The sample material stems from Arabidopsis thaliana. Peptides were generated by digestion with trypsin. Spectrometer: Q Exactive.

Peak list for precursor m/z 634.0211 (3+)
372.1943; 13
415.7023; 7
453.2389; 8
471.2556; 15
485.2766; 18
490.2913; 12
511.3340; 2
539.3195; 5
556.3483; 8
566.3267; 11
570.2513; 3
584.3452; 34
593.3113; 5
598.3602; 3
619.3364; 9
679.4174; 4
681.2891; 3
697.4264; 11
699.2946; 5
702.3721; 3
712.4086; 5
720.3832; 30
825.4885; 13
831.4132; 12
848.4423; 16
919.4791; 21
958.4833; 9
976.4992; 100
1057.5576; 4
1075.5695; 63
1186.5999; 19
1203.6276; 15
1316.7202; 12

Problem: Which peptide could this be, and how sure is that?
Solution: LSGGVAVIQVGAQTETELK
P(correct): 99%
Other contenders: nothing close

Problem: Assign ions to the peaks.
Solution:
y4	490.2913
y5	619.3364
y6	720.3832
y7	848.4423
y8	919.4791
y9	976.4992
y10	1075.5695
y11	1203.6276
y12	1316.7202
b6	485.2766
b7	584.3452
b8	697.4264
b9	825.4885
y6-H2O	702.3721
y7-NH3	831.4132
y9-H2O	958.4833
y10-H2O	1057.5576
y11-NH3	1186.5999
y11-H2O++	593.3113
b8-H2O	679.4174
a7	556.3483

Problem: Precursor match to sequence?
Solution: Theory gives m/z 634.0177; the error is then +5.3 ppm.

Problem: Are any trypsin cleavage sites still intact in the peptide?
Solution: Zero missed sites.

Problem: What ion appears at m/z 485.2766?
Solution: m/z 485.2766 = b6; the first 6 residues (LSGGVA), charge 1+.

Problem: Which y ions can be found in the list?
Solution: y4, y5, y6, y7, y8, y9, y10, y11 and y12.